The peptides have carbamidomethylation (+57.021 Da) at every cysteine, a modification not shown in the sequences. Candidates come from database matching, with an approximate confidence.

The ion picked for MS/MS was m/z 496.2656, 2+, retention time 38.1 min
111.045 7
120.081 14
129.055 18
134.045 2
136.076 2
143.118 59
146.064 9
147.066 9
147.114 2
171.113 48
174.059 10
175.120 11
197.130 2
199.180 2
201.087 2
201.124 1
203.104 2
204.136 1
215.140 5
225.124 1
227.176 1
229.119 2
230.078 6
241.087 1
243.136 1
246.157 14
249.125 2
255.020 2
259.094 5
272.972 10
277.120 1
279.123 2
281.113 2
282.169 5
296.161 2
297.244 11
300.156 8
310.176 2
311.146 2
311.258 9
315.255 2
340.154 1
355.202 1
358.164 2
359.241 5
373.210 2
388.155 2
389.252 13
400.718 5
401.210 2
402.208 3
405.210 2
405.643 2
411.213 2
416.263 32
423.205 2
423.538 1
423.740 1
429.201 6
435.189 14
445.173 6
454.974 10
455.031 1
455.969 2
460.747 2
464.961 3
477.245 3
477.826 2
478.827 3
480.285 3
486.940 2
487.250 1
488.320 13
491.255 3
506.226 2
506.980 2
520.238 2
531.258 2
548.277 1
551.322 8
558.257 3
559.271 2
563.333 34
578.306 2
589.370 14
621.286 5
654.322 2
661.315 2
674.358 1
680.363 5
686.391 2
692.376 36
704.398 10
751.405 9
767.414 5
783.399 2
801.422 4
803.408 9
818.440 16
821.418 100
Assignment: AVQ[Deamidated]EFGLAR - confident
Mods: deamidation on Q3 | Elemental formula: C44H70N12O14 | Calculated monoisotopic mass: 990.5134 Da | Precursor error: +3.2 ppm | Source protein: PRELI domain-containing protein 1, mitochondrial (PRELID1, Q9Y255) | Protein positions: 142-150 | Taxon: Homo sapiens | Stretches of unproven order: none
Peaks accounted for:
120.08,immonium F
143.12,a2
171.11,b2
175.12,y1
201.12,internal VQ[Deamidated]-28
229.12,internal VQ[Deamidated]
246.16,y2
249.13,internal EF-28
259.09,internal Q[Deamidated]E
277.12,internal EF
282.17,y5^2
300.16,b3
340.15,internal VQ[Deamidated]E-18
358.16,internal VQ[Deamidated]E
359.24,y3
402.21,y7-18^2
411.21,y7^2
416.26,y4
429.20,b4
460.75,y8^2
558.26,b5-18
563.33,y5
674.36,y6-18
692.38,y6
803.41,y7-18
821.42,y7

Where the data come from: The sample was prepared from Homo sapiens. The protease used was trypsin. Method used for fragmentation: HCD.